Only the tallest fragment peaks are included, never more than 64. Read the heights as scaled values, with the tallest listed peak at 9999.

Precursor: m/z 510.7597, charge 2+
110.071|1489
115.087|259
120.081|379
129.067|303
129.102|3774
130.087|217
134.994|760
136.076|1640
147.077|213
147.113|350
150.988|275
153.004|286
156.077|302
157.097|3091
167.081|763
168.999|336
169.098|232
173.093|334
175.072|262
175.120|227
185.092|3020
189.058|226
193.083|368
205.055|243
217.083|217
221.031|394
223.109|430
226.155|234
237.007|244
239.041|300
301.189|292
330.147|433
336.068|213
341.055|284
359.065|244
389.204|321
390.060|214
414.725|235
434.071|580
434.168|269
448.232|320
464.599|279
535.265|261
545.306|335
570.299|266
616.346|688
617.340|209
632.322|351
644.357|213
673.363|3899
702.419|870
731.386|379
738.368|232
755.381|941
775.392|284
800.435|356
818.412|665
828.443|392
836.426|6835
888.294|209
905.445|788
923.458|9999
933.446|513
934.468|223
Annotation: 129.067: int GA, 136.076: imm. Y, 157.097: a2, 167.081: b2-H2O, 175.072: y2-H2O, 185.092: b2, 193.083: y2, 330.147: b3-H2O, 389.204: y4, 414.725: b8++, 448.232: int YGAR, 545.306: y5, 616.346: y6, 632.322: b6, 673.363: y7, 818.412: y8-H2O, 828.443: b8, 836.426: y8, 905.445: y9-H2O, 923.458: y9
Peptide call: PSYGARPVSS
Probability: 0.99
Not ruled out: none in contention
PTMs: none; Formula: C44H69N13O15; Monoisotopic mass: 1019.5036 Da; Intensity explained: 65%; Bonds covered: 7 of 9; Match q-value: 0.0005; Taxon: Homo sapiens

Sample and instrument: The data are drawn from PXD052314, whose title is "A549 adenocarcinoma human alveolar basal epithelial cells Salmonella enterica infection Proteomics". Organisms in this study: Escherichia coli and Homo sapiens. Sample details: strain: A549; material: cells. A protease was not used on the sample before the peptides were measured. These are HCD spectra acquired on Orbitrap Exploris 480.